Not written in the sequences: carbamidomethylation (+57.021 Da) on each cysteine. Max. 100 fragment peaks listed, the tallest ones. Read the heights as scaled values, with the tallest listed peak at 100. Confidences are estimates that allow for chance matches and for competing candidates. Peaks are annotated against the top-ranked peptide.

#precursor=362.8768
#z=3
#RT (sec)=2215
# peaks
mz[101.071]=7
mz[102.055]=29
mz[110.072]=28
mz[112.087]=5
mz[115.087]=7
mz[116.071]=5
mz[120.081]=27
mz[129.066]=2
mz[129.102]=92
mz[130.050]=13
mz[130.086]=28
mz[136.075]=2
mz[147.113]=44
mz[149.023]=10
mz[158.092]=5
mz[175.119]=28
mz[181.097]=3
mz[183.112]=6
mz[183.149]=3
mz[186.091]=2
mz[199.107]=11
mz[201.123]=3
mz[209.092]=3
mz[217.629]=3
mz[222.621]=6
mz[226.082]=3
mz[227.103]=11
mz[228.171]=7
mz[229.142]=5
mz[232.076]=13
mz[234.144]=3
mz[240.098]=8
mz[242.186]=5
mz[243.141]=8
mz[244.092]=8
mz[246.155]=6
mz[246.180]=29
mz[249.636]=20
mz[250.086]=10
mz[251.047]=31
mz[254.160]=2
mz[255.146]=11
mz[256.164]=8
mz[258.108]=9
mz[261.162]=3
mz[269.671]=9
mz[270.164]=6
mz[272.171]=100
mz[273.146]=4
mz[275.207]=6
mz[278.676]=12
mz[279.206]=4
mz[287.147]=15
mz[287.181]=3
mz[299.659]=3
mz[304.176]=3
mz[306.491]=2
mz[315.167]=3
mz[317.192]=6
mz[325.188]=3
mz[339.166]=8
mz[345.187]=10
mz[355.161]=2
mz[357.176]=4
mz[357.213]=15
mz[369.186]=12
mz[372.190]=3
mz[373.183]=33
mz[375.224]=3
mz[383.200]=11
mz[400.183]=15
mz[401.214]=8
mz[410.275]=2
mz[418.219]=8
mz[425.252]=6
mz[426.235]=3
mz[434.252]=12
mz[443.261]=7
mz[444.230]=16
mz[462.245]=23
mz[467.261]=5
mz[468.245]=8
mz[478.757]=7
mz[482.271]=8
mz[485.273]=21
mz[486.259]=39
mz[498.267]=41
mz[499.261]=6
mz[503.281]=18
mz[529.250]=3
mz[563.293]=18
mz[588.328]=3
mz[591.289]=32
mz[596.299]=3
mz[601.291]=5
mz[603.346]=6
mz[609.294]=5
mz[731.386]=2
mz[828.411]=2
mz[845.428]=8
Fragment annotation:
y1 +K 147.113
y2 +V 246.180
y3 +E 375.224
y4 +Q 503.281
y6 +EV 731.386
y7 +N 845.428
b2 +IK 242.186
b4 +NE 485.273
b4++ 243.141
y1-H2O 129.102
y1-NH3 130.086
y2-H2O 228.171
y3-H2O 357.213
y4-NH3 486.259
y7-NH3 828.411
y8-NH3++ 478.757
b4-H2O 467.261
b4-NH3 468.245
b8-NH3++ 462.245
int. EVQ-H2O 339.166
int. EVQ 357.176
Imm-Q 101.071
Imm-E 102.055
Sequence: IKNEVQEVK
Reliability: almost certain
Modifications: none; Formula: C47H83N13O16; Calculated monoisotopic mass: 1085.6081 Da; Cleavages seen: 7 of 8; Taxon: Homo sapiens; Residues the ladder does not order: I1-K2

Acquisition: The sample was prepared from Homo sapiens. Ejaculated human spermatozoa proteins fractionated and trypsin-digested; shotgun LC-MS/MS on Q Exactive instruments, with targeted LC-SRM and immunohistochemistry validation. Recorded for this sample: material: ejaculated spermatozoa. Digested with trypsin. Fragmentation was carried out by HCD.